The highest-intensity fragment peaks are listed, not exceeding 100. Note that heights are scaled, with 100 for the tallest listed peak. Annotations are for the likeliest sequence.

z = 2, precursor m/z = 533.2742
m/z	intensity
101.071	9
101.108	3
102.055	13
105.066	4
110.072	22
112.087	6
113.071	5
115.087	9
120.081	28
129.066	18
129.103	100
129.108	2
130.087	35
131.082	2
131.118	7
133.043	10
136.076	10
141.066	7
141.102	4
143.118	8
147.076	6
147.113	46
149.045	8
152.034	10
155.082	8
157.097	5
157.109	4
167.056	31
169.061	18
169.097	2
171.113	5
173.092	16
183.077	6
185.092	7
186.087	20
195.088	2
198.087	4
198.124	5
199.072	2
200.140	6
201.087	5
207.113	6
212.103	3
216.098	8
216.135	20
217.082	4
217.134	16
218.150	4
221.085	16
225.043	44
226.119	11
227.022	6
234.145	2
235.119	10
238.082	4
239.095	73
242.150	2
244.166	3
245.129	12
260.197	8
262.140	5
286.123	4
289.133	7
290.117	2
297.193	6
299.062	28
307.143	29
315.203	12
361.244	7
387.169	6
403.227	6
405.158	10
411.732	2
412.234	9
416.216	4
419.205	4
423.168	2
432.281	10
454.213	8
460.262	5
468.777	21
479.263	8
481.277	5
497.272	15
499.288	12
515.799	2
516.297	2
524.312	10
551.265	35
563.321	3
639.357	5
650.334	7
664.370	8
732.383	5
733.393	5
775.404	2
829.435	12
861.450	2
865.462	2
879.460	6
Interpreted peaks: {"147.11": "y1 +K", "307.14": "y2 +C(+57.02)", "454.21": "y3 +F", "551.27": "y4 +P", "650.33": "y5 +V", "865.46": "y7 +SK", "201.09": "b2 +EA", "416.22": "b4 +SK", "129.10": "y1-H2O", "130.09": "y1-NH3", "289.13": "y2-H2O", "290.12": "y2-NH3", "183.08": "b2-H2O", "497.27": "b5-H2O", "102.06": "a1", "173.09": "a2", "297.19": "internal-SKV-H2O", "315.20": "internal-SKV", "405.16": "internal-PFC(+57.02)", "101.11": "K immonium", "120.08": "F immonium", "133.04": "C(cam) immonium"}
Call: EASKVPFC(+57.02)K
Chance of being right: 0.99
PTMs: carbamidomethylation on C8
Calculated monoisotopic mass: 1064.5325 Da
Mass error: +1.3 ppm
Cleavages seen: 6 of 8
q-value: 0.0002
Order not fixed by the main ion series: E1-A2, S3-K4
Probably mixed in: GQSQTMATLK/2 at m/z 532.78, with b2 186.09, y2 260.20, y3 361.24, y4 432.28, y5 563.32, y6 664.37, y8 879.46

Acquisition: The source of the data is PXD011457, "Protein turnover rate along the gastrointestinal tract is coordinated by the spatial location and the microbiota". Sample species: Mus musculus. Experimental condition: fraction: SAX fraction pH 11. Proteins were cut into peptides with trypsin. Fragmentation mode: HCD.